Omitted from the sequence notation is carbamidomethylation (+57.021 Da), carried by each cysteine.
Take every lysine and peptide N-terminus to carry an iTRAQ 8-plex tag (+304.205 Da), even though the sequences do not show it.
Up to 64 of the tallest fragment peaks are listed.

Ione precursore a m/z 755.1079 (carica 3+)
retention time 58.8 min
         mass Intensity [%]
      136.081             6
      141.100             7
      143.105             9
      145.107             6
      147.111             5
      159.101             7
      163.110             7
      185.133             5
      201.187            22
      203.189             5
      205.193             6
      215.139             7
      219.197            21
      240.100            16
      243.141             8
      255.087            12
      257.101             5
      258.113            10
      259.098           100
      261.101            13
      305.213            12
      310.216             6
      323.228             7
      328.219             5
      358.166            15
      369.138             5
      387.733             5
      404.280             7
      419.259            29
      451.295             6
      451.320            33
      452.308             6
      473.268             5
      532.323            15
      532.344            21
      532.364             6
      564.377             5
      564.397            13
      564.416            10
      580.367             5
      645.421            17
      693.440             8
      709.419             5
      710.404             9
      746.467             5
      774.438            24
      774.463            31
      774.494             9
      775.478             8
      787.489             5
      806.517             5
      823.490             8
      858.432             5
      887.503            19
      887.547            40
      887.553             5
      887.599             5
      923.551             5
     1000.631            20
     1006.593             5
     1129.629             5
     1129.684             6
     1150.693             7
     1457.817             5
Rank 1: NILELIEQEAIELK, probability 0.99
Mods: only the fixed ones | Calculated mass: 2262.3296 Da | Matched intensity: 29% | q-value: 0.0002 | Precursor neutral mass: 2262.302 Da | Residues whose order the peaks leave open: E9-A10
Peak assignments:
* 451.320 = y1
* 564.397 = y2
* 693.440 = y3
* 806.517 = y4
* 1006.593 = y6
* 419.259 = b1
* 532.344 = b2
* 645.421 = b3
* 774.463 = b4
* 887.553 = b5
* 1000.631 = b6
* 1129.684 = b7
* 1457.817 = b10
* 746.467 = a4
* 305.213 = intact tag

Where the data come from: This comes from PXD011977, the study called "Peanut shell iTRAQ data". The sample was prepared from Arachis hypogaea. The protein sample was treated with trypsin for digestion. MS instrument: TripleTOF 5600.